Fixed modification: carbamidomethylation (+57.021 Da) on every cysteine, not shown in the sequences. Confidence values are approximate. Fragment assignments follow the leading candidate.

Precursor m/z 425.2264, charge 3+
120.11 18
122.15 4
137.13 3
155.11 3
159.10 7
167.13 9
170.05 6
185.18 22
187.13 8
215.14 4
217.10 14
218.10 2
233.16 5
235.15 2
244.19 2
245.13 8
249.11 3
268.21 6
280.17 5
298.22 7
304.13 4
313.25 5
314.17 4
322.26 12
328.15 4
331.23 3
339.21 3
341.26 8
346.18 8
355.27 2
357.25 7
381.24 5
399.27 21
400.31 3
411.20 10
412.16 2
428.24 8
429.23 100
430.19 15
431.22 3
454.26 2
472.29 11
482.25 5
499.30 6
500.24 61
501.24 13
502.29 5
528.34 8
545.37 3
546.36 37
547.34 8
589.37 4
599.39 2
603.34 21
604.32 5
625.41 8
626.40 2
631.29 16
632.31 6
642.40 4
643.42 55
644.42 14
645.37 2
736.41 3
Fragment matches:
* 185.18 = y1
* 298.22 = y2
* 399.27 = y3
* 546.36 = y4
* 643.42 = y5
* 322.26 = y5++
* 429.23 = b3
* 500.24 = b4
* 631.29 = b5
* 167.13 = y1-H2O
* 280.17 = y2-H2O
* 381.24 = y3-H2O
* 528.34 = y4-H2O
* 411.20 = b3-H2O
* 482.25 = b4-H2O
* 120.11 = immonium F
* 400.31 = y3 iso1
* 430.19 = b3 iso1
* 501.24 = b4 iso1
* 547.34 = y4 iso1
* 632.31 = b5 iso1
* 644.42 = y5 iso1
Leading candidate: R[+10.0083]FDAMPFTLR[+10.0083] (confidence 0.99)
Chemical formula: C45[13C]12H88N8[15N]8O14S | Error: +1.7 ppm | Matched intensity: 67% | Cleavages seen: 7 of 9 | Protein: Proliferation-associated protein 2G4 (PA2G4, Q9UQ80) | Residues: 272-281 | Precursor neutral mass: 1272.657 Da | Residues whose order the peaks leave open: R1-D3

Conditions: Sample species: Homo sapiens. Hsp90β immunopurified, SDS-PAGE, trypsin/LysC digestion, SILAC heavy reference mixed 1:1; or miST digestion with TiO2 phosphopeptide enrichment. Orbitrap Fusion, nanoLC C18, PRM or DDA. Instrument for these spectra: Orbitrap Fusion. Fragment masses are of low resolution, good to about 0.5 m/z.